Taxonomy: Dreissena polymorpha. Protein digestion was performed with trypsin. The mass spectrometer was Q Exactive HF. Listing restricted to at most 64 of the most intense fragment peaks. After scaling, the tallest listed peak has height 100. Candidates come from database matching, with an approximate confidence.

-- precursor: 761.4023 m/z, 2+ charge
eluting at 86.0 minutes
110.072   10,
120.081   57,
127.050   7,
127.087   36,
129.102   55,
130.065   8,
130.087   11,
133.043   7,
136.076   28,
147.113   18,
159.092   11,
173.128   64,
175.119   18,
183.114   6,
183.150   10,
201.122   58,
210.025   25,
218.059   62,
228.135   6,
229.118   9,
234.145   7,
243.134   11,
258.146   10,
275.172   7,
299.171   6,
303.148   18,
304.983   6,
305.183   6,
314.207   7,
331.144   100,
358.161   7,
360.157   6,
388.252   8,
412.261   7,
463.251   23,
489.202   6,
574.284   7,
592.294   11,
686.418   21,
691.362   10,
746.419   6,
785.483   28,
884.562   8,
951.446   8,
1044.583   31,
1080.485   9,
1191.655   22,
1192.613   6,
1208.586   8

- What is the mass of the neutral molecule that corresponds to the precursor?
  From (m/z − 1.00728) × 2 we get 1520.790 Da.

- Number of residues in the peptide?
  Residue count: 13.

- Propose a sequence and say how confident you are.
  C(cam)GLFC(cam)VVANLLQK (prob. 0.99)

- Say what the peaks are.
  imm. F 120.081 | y1-H2O 129.102 | y1-NH3 130.087 | a1 133.043 | y1 147.113 | b2 218.059 | int. NL 228.135 | y2-NH3 258.146 | y2 275.172 | int. ANL 299.171 | a3 303.148 | b3 331.144 | y3 388.252 | y6 686.418 | y7 785.483 | y8 884.562 | y9 1044.583 | y10 1191.655

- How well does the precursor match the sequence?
  Calc. m/z 761.3994, error +3.7 ppm.

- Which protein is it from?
  protein-tyrosine-phosphatase (DPMN_080709, A0A9D4BU30), residues 1192 to 1204; it is shared, with other genes numbering 7.

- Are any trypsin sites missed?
  Count: 0.

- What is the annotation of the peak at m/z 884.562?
  The annotation at m/z 884.562 is y8, which stands for the last 8 residues (VVANLLQK), charge 1+.